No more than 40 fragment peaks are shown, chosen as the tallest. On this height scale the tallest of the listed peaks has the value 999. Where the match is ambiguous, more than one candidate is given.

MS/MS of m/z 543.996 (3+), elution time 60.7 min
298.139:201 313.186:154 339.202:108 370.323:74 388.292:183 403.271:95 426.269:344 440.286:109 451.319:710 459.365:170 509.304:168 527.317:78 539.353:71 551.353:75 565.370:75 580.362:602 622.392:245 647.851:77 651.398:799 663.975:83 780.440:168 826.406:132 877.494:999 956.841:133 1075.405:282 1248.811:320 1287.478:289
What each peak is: 877.494 = y5, 651.398 = y3, 451.319 = y1, 580.362 = y2, 426.269 = b5, 622.392 = b7-H2O, 298.139 = internal PEA, 780.440 = y4, 313.186 = b4, 539.353 = b6
Peptide candidates:
1. AVAALLTIPEAEK[+304.2071] 0.99
Modified residues: a TMTpro tag on K13 | Calculated mass: 1628.9674 Da | Bond coverage: 8 of 12 | Protein: Cullin-associated NEDD8-dissociated protein 1 (CAND1, Q86VP6) | Location: 1179-1191 | Protein's organism: Homo sapiens | Measured neutral mass: 1628.966 Da

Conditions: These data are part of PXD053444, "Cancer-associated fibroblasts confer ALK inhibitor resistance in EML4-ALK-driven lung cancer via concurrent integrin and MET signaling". Biological source: Homo sapiens. Recorded for this sample: run type: fraction series; extract: whole proteome (no phospho-enrichment); tmt channels: vehicle (DMSO) or ALK inhibitor (AL1), monoculture or coculture with fibroblasts, 4 replicates each; fraction: 14. Peptides were generated by digestion with trypsin. Spectrometer: Q Exactive.